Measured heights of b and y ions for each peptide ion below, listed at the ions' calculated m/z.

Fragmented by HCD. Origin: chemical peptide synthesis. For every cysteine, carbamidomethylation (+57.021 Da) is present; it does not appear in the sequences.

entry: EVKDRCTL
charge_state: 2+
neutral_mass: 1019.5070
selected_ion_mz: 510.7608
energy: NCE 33
Mz: [132.102, 229.118, 233.150, 357.213, 393.180, 394.690, 396.705, 445.213, 446.239, 472.240, 549.281, 664.308, 792.403, 889.420, 891.472]
h: [4, 4, 3, 3, 3, 1, 49, 30, 22, 2, 21, 100, 64, 3, 2]
ion: ["y1", "b2", "y2", "b3", "y3", "b6^2+", "y6^2+", "b7^2+", "y7^2+", "b4", "y4", "y5", "y6", "b7", "y7"]

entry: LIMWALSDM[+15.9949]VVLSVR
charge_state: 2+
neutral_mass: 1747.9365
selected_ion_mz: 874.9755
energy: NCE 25
Mz: [175.119, 227.175, 274.187, 358.216, 361.219, 474.303, 573.372, 615.332, 728.416, 934.503, 1021.535, 1134.619, 1391.735]
h: [48, 92, 12, 46, 86, 64, 22, 50, 23, 22, 100, 99, 20]
ion: ["y1", "b2", "y2", "b3", "y3", "y4", "y5", "b5", "b6", "y8", "y9", "y10", "y12"]

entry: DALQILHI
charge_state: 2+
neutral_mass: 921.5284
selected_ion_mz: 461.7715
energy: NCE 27
Mz: [132.102, 187.071, 269.161, 300.155, 312.197, 368.739, 382.245, 428.214, 495.329, 541.298, 623.388, 736.472, 807.509]
h: [5, 91, 95, 23, 5, 32, 49, 8, 75, 3, 100, 68, 3]
ion: ["y1", "b2", "y2", "b3", "y5^2+", "y6^2+", "y3", "b4", "y4", "b5", "y5", "y6", "y7"]

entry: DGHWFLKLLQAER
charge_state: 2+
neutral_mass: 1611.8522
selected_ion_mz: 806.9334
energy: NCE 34
Mz: [175.119, 304.162, 310.115, 375.199, 496.194, 503.257, 616.341, 643.262, 652.380, 729.425, 749.420, 756.346]
h: [100, 6, 99, 7, 29, 13, 14, 22, 4, 30, 7, 9]
ion: ["y1", "y2", "b3", "y3", "b4", "y4", "y5", "b5", "y10^2+", "y6", "y12^2+", "b6"]

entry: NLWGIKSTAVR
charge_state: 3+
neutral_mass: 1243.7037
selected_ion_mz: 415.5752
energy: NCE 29
Mz: [175.119, 228.134, 274.187, 331.203, 345.224, 387.745, 414.214, 416.256, 446.272, 509.296, 533.304, 565.838, 661.399, 774.483, 831.505]
h: [21, 16, 8, 32, 20, 6, 3, 79, 27, 71, 100, 9, 53, 6, 25]
ion: ["y1", "b2", "y2", "y6^2+", "y3", "y7^2+", "b3", "y8^2+", "y4", "y9^2+", "y5", "y10^2+", "y6", "y7", "y8"]

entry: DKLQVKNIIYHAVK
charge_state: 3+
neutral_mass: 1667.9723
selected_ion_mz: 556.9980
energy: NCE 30
Mz: [147.113, 244.129, 246.181, 309.174, 317.218, 356.721, 357.213, 365.716, 413.743, 422.258, 454.277, 470.285, 479.279, 485.272, 526.827, 543.327, 584.340, 592.861, 608.358, 617.341, 656.890, 676.888, 712.406, 713.432, 730.425, 761.941, 826.478, 843.509, 939.562, 957.552, 1085.647, 1184.715]
h: [36, 29, 16, 7, 20, 2, 18, 7, 19, 8, 23, 24, 13, 15, 9, 15, 38, 15, 4, 94, 25, 13, 40, 100, 68, 13, 7, 20, 13, 26, 5, 3]
ion: ["y1", "b2", "y2", "y5^2+", "y3", "b6^2+", "b3", "y6^2+", "b7^2+", "y7^2+", "y4", "b8^2+", "y8^2+", "b4", "b9^2+", "y9^2+", "b5", "y10^2+", "b10^2+", "y5", "y11^2+", "b11^2+", "b12^2+", "y12^2+", "y6", "b13^2+", "b7", "y7", "b8", "y8", "y9", "y10"]